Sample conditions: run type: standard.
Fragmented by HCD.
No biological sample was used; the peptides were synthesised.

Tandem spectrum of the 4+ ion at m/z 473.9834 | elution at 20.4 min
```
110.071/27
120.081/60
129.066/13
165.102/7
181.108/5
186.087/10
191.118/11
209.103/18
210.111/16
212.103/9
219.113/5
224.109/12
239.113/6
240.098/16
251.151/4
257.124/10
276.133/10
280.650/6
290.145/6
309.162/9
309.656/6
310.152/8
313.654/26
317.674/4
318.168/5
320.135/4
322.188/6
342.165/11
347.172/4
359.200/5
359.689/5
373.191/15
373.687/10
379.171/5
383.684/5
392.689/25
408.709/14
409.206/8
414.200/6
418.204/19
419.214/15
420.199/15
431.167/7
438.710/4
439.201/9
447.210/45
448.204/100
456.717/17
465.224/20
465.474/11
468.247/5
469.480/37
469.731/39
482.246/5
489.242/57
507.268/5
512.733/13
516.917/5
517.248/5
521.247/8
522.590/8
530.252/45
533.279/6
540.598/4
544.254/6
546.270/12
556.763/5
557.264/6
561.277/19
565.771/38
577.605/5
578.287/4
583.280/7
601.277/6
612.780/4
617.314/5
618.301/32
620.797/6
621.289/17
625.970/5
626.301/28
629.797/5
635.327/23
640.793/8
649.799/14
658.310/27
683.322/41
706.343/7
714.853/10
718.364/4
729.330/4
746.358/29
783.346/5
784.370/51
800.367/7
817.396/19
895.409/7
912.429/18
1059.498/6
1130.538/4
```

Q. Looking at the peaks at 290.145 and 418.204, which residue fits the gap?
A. The gap amounts to 128.059; the matching residue is glutamine (Q) at residue mass 128.059.

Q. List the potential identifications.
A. QQAHLGQAFQTGHAQRD
Est. probability: 0.99

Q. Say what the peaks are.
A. 110.071 -> imm. H | 120.081 -> imm. F | 181.108 -> int(AH-CO) | 186.087 -> int(GQ) | 191.118 -> int(AF-CO) | 209.103 -> int(AH) | 219.113 -> int(AF) | 224.109 -> b4-H2O++ | 239.113 -> b2-H2O+ | 240.098 -> b2-NH3+ | 251.151 -> int(HL) | 257.124 -> b2+ | 276.133 -> int(FQ) | 280.650 -> b5-H2O++ | 290.145 -> y2+ | 309.162 -> b6-H2O++ | 309.656 -> b6-NH3++ | 310.152 -> b3-H2O+ | 313.654 -> y5++ | 318.168 -> b6++ | 322.188 -> int(AHL) | 342.165 -> y6++ | 347.172 -> int(QAF) | 373.191 -> b7-H2O++ | 373.687 -> b7-NH3++ | 383.684 -> y7-H2O++ | 392.689 -> y7++ | 408.709 -> b8-H2O++ | 409.206 -> b8-NH3++ | 418.204 -> y3+ | 420.199 -> y11+++ | 447.210 -> b4-H2O+ | 448.204 -> y8-NH3++ | 456.717 -> y8++ | 465.224 -> b4+ | 469.480 -> precursor-H2O++++ | 469.731 -> precursor-NH3++++ | 482.246 -> b9-H2O++ | 489.242 -> y4+ | 521.247 -> y9-H2O++ | 522.590 -> y14+++ | 530.252 -> y9++ | 546.270 -> y15+++ | 556.763 -> y10-H2O++ | 557.264 -> y10-H2O++ M+1 | 561.277 -> b5-NH3+ | 565.771 -> y10++ | 617.314 -> b6-H2O+ | 618.301 -> b6-NH3+ | 620.797 -> y11-H2O++ | 621.289 -> y11-NH3++ | 626.301 -> y5+ | 629.797 -> y11++ | 635.327 -> b6+ | 649.799 -> y12-NH3++ | 658.310 -> y12++ | 683.322 -> y6+ | 706.343 -> y13-NH3++ | 714.853 -> y13++ | 746.358 -> b7-NH3+ | 784.370 -> y7+ | 817.396 -> b8-NH3+ | 895.409 -> y8-NH3+ | 912.429 -> y8+ | 1059.498 -> y9+ | 1130.538 -> y10+

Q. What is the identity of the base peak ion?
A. The ion at m/z 448.204 is y8-NH3++, corresponding to the last 8 residues (QTGHAQRD), charge 2+ after loss of ammonia.